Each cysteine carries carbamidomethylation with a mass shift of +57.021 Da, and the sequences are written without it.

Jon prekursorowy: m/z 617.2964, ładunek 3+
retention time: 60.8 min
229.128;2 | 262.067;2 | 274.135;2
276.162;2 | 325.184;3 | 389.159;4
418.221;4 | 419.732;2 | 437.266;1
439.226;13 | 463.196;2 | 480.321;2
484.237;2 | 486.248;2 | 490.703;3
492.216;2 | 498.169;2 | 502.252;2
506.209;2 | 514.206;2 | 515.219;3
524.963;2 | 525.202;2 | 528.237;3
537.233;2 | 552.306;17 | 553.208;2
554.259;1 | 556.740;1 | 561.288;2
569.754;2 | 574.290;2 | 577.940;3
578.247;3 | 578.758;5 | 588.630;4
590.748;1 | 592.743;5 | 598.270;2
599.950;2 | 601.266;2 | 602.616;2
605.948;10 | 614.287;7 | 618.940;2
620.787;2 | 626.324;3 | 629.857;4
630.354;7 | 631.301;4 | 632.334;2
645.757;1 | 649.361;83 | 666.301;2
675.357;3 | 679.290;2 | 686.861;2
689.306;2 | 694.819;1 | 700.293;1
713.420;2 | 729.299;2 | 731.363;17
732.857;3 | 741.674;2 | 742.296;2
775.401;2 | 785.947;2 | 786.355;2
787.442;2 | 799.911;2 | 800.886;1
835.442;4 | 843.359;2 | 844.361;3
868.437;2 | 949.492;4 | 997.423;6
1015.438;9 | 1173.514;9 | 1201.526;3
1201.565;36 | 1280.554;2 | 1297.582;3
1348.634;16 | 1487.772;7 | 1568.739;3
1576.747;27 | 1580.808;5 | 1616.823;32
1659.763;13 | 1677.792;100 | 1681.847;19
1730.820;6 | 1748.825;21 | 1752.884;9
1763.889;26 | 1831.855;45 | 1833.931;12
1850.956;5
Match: TATDLFHDNWPIYTR
Reliability: 99%
Calculated monoisotopic mass: 1848.8795 Da
Explained intensity: 57%
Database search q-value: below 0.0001
Stretches of unproven order: H7-D8, T14-R15
Fragment ions: 274.135 (b_3); 276.162 (y_2); 325.184 (y_5(2+)); 389.159 (b_4); 418.221 (y_6(2+)); 439.226 (y_3); 484.237 (b_5-H2O); 502.252 (b_5); 552.306 (y_4); 553.208 (HDNW internal); 592.743 (b_10-NH3(2+)); 601.266 (b_10(2+)); 631.301 (b_6-H2O); 632.334 (y_5-NH3); 649.361 (y_5); 666.301 (y_10-NH3(2+)); 731.363 (y_11(2+)); 835.442 (y_6); 949.492 (y_7); 997.423 (b_9-H2O); 1015.438 (b_9); 1201.526 (b_10); 1201.565 (y_9); 1280.554 (b_11-H2O); 1348.634 (y_10); 1576.747 (y_12); 1659.763 (y_13-H2O); 1677.792 (y_13); 1730.820 (y_14-H2O); 1748.825 (y_14)

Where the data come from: The protein sample was treated with trypsin for digestion.